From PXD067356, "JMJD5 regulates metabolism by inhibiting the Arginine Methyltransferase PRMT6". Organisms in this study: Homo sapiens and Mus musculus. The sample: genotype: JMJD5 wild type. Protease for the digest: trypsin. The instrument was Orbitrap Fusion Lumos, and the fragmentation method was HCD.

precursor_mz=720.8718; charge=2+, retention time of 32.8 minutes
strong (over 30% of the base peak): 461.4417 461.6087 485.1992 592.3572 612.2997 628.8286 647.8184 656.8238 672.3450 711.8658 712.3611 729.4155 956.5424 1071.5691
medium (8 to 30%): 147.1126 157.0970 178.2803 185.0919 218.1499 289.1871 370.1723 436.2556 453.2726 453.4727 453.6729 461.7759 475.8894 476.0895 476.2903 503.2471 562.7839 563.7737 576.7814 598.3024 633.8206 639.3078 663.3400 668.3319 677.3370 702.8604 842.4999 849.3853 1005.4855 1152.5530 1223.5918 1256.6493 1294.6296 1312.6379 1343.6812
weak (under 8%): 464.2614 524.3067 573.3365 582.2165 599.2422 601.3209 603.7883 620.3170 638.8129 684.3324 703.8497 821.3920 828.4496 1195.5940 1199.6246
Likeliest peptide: PSGQDNIHRFAAK (0.99)
Modifications: none
Theoretical neutral mass: 1439.7270 Da
Precursor mass error: +1.4 ppm
Matched intensity: 71%
Bonds covered: 12 of 12
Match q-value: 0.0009
From protein: AP-3 complex subunit beta-1 (AP3B1, O00203)
Location: 1036-1048
Ion assignments:
147.1126  y1
157.0970  a2
185.0919  b2
218.1499  y2
289.1871  y3
370.1723  b4
436.2556  y4
485.1992  b5
503.2471  b9^2+
576.7814  b10^2+
582.2165  b6-NH3
592.3572  y5
599.2422  b6
603.7883  b11-NH3^2+
612.2997  b11^2+
620.3170  y11-NH3^2+
628.8286  y11^2+
638.8129  b12-H2O^2+
639.3078  b12-NH3^2+
647.8184  b12^2+
663.3400  y12-H2O^2+
672.3450  y12^2+
711.8658  precursor-H2O^2+
712.3611  precursor-NH3^2+
729.4155  y6
821.3920  a8
842.4999  y7
849.3853  b8
956.5424  y8
1005.4855  b9
1071.5691  y9
1152.5530  b10
1195.5940  a11
1199.6246  y10
1223.5918  b11
1256.6493  y11
1294.6296  b12
1343.6812  y12